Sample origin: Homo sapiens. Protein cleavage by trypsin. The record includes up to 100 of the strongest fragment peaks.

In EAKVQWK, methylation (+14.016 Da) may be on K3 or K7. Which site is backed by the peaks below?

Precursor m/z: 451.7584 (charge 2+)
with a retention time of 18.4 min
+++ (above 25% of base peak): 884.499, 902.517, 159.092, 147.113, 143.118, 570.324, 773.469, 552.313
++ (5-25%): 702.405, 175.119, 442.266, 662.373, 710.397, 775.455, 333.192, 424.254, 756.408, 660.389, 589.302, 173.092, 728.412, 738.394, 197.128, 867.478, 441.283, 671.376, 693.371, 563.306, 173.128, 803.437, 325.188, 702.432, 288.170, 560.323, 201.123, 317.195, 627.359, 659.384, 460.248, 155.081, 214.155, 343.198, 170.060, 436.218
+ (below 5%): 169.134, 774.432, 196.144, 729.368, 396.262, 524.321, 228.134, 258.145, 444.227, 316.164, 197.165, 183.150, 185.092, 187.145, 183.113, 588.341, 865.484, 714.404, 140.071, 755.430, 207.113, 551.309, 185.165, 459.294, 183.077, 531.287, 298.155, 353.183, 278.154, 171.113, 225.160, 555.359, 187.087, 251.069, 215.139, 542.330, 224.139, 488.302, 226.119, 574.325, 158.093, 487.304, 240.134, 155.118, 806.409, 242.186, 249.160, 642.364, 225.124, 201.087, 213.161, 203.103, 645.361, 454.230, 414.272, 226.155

A fit to y1 at 147.113, b4 at 442.266 and b5 at 570.324 is obtained with K3 and not with K7. The site is K3, and the peptide is written EAK(+14.02)VQWK.

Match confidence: strong, 90%
Annotated peaks: 147.113 -> y1; 159.092 -> imm. W; 173.092 -> a2; 183.077 -> b2-H2O; 201.087 -> b2; 316.164 -> y2-NH3; 325.188 -> b3-H2O; 333.192 -> y2; 343.198 -> b3; 414.272 -> a4; 424.254 -> b4-H2O; 441.283 -> int. AK(+14.02)VQ; 442.266 -> b4; 444.227 -> y3-NH3; 542.330 -> a5; 552.313 -> b5-H2O; 560.323 -> y4; 570.324 -> b5; 702.432 -> y5; 728.412 -> a6; 738.394 -> b6-H2O; 756.408 -> b6; 773.469 -> y6